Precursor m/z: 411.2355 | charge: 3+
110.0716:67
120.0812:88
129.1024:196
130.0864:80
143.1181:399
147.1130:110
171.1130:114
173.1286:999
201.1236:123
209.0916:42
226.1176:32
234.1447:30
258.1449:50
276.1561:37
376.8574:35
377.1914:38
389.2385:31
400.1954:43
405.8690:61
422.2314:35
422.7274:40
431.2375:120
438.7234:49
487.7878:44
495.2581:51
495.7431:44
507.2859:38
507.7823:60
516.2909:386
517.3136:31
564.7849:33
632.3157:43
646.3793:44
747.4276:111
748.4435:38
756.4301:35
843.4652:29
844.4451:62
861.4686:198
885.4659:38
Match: SLGLNTEKIEK - very high
Elemental formula: C53H94N14O19 | Precursor mass error: +2.2 ppm | Bond coverage: 8 of 10 | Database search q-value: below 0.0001 | Measured neutral mass: 1230.685 Da
Assigned peaks:
147.11,y1
276.16,y2
389.24,y3
646.38,y5
747.43,y6
861.47,y7
431.24,y7++
516.29,y9++
201.12,b2
258.14,b3
843.47,b8
422.23,b8++
129.10,y1-H2O
130.09,y1-NH3
844.45,y7-NH3
422.73,y7-NH3++
507.29,y9-H2O++
507.78,y9-NH3++
173.13,a2
143.12,internal LG-CO
171.11,internal LG

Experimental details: Sample details: material: tempeh; extract: SDS lysate, S-Trap tryptic peptides. Digest: trypsin. For these measurements the instrument was Orbitrap Exploris 480 and fragmentation was done by HCD.